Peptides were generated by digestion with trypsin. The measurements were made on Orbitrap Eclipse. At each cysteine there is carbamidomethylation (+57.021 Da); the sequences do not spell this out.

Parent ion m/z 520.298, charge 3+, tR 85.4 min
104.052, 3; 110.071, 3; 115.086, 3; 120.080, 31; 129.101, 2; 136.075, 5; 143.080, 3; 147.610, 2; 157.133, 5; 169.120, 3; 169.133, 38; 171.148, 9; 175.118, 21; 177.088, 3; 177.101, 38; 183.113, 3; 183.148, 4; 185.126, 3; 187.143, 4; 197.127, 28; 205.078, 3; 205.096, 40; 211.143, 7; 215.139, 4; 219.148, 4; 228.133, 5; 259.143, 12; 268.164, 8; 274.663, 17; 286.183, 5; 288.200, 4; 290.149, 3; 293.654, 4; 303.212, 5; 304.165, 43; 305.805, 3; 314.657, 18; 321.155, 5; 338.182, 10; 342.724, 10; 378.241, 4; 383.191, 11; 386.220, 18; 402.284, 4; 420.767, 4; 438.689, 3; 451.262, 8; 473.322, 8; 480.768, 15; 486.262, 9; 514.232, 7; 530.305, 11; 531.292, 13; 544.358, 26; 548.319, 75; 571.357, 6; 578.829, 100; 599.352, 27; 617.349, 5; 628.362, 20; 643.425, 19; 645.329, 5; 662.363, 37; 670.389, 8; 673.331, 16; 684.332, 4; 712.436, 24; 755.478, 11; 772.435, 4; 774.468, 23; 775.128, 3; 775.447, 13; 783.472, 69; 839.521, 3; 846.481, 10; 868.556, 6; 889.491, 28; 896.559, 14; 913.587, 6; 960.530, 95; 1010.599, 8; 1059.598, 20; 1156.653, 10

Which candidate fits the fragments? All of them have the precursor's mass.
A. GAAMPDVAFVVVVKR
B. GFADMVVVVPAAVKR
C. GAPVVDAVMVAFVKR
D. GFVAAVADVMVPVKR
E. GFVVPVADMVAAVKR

GFVVPVADMVAAVKR, labeled E. Matched b and y ion counts: 3 for A, 6 for B, 3 for C, 6 for D and 19 for E.

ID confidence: high, 99%
Fragment assignments: 175.12 [y1 +R] | 303.21 [y2 +K] | 402.28 [y3 +V] | 473.32 [y4 +A] | 544.36 [y5 +A] | 643.43 [y6 +V] | 774.47 [y7 +M] | 889.49 [y8 +D] | 960.53 [y9 +A] | 480.77 [y9 2+] | 1059.60 [y10 +V] | 530.31 [y10 2+] | 1156.65 [y11 +P] | 578.83 [y11 2+] | 628.36 [y12 2+ +V] | 205.10 [b2 +GF] | 304.17 [b3 +V] | 599.35 [b6 +VPV] | 670.39 [b7 +A] | 286.18 [y2-NH3] | 177.10 [a2] | 571.36 [a6] | 115.09 [internal AA-CO] | 143.08 [internal AA] | 169.13 [internal VP-CO] | 197.13 [internal VP] | 268.16 [internal PVA] | 383.19 [internal PVAD] | 514.23 [internal PVADM] | 104.05 [immonium M] | 120.08 [immonium F]